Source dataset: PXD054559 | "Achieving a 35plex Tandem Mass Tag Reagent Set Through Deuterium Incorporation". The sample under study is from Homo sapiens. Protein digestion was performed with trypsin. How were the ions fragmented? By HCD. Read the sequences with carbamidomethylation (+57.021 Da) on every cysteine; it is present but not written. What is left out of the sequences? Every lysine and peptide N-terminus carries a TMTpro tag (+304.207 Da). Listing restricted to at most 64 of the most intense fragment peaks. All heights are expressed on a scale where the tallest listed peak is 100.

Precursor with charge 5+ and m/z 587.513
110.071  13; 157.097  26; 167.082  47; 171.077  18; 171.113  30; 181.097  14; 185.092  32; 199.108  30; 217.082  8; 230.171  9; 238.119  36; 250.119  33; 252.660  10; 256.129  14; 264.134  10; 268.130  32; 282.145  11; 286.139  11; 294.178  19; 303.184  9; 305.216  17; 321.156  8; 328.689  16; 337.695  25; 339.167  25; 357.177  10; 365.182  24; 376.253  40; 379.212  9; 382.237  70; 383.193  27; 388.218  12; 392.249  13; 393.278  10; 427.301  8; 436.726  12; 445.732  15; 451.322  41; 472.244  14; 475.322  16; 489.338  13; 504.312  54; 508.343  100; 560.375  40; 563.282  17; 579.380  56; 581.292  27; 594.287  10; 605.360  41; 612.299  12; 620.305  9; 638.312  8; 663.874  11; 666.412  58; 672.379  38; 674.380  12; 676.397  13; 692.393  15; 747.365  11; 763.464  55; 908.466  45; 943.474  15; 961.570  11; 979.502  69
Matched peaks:
* 451.322 = y1 +K
* 508.343 = y2 +G
* 579.380 = y3 +A
* 666.412 = y4 +S
* 763.464 = y5 +P
* 382.237 = y5^2
* 961.570 = y7 +PT
* 672.379 = y11^2
* 376.253 = b1 +A
* 504.312 = b2 +Q
* 605.360 = b3 +T
* 692.393 = b4 +S
* 908.466 = b6 +TD
* 979.502 = b7 +A
* 674.380 = b4-18
* 157.097 = int PS-28
* 167.082 = int PS-18
* 171.113 = int PT-28
* 181.097 = int PT-18
* 185.092 = int PS
* 199.108 = int PT
* 217.082 = int TD
* 238.119 = int SAP-18
* 256.129 = int SAP
* 264.134 = int PPS-18
* 268.130 = int PTS-18
* 282.145 = int PPS
* 286.139 = int PTS
* 357.177 = int APTS
* 383.193 = int PPST
* 581.292 = int PPSTPT
* 305.216 = whole tag
Proposed peptide: AQTSTDAPTSAPSAPPSTPTPSAGK [secure, 99%]
Matched intensity: 70%
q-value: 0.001
From protein: SURP and G-patch domain-containing protein 1 (SUGP1, Q8IWZ8)
Protein positions: 99-123
Order not shown by the fragments: T5-D6, P8-A14, P15-T18, P19-T20